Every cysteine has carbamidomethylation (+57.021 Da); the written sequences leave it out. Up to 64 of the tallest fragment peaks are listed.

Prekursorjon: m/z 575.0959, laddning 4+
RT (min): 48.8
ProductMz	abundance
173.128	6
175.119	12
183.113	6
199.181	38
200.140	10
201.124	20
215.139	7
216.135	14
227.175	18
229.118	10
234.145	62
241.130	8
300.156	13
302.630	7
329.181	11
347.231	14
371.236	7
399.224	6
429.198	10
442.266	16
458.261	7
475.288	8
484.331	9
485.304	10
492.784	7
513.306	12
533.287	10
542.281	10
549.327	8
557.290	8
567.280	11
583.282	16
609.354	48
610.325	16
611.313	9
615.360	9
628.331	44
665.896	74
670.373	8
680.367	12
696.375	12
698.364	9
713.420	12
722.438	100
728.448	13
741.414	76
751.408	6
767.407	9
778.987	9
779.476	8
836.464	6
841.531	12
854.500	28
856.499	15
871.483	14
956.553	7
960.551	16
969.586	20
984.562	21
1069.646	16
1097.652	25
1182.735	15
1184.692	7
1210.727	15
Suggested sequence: AKELADLILLTRPFLQQISK, probability 0.99
Elemental formula: C106H181N27O29
Calculated monoisotopic mass: 2296.3519 Da
Mass error: +1.1 ppm
Matched intensity: 64%
Bond coverage: 13 of 19
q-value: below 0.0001
Source protein: 26S proteasome non ATPase regulatory subunit (EmuJ_000736900, A0A068Y5K8)
Residues: 60-79
Taxon: Echinococcus multilocularis
Stretches of unproven order: A1-K2, T11-R12, P13-Q16, S19-K20
Interpreted peaks: 234.15 = y2; 347.23 = y3; 475.29 = y4; 960.55 = y8; 609.35 = y10(2+); 665.90 = y11(2+); 722.44 = y12(2+); 778.99 = y13(2+); 200.14 = b2; 329.18 = b3; 442.27 = b4; 513.31 = b5; 628.33 = b6; 741.41 = b7; 854.50 = b8; 216.14 = y2-H2O; 458.26 = y4-NH3; 183.11 = b2-NH3; 610.33 = b6-H2O; 713.42 = a7; 173.13 = internal-IS-CO; 199.18 = internal-LI-CO; 201.12 = internal-IS; 215.14 = internal-LT; 227.18 = internal-LI; 229.12 = internal-DL; 300.16 = internal-LAD; 429.20 = internal-ELAD

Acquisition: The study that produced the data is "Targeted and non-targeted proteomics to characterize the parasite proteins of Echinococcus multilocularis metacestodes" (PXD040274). The sample analysed here came from Echinococcus multilocularis. Experimental condition: material: metacestode vesicle tissue; method: nanoLC C18, Q Exactive, data-dependent label-free. The proteins were cleaved with trypsin. Fragmentation by HCD.